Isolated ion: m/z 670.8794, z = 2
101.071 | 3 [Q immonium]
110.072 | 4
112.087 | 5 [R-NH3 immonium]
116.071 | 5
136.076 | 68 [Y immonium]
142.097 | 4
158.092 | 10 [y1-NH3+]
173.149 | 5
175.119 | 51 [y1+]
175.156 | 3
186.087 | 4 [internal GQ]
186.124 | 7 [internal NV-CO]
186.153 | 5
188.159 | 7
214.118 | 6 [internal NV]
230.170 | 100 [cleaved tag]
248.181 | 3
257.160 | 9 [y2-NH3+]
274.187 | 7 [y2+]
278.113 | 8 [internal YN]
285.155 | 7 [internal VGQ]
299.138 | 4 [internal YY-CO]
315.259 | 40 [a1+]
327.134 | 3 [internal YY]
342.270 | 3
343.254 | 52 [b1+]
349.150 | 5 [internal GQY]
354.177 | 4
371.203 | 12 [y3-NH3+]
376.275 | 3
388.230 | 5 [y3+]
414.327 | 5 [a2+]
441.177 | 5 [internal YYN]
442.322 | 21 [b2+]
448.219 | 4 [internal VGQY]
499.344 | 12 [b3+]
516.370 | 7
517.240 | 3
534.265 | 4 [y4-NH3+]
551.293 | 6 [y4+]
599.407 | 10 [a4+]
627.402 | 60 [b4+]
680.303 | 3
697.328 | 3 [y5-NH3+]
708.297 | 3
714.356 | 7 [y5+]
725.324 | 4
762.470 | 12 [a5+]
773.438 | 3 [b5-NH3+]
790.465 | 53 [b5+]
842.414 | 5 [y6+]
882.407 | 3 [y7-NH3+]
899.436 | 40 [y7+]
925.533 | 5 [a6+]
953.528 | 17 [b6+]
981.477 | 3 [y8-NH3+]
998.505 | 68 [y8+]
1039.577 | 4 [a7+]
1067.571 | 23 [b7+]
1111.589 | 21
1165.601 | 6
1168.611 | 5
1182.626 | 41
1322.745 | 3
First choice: [TMT6plex]-IVGQYYNVR
Estimated confidence: confident
Elemental formula: C59[13C]4H98N15[15N]O16; Precursor error: -0.7 ppm; Neutral mass: 1339.744 Da; Residues whose order the peaks leave open: none

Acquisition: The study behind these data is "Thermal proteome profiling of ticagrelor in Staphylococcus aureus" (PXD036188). Biological source: Staphylococcus aureus. Experimental condition: tmt mix: ticagrelor doses and temperatures (2D thermal proteome profiling). The digesting enzyme was trypsin. The instrument used was Q Exactive.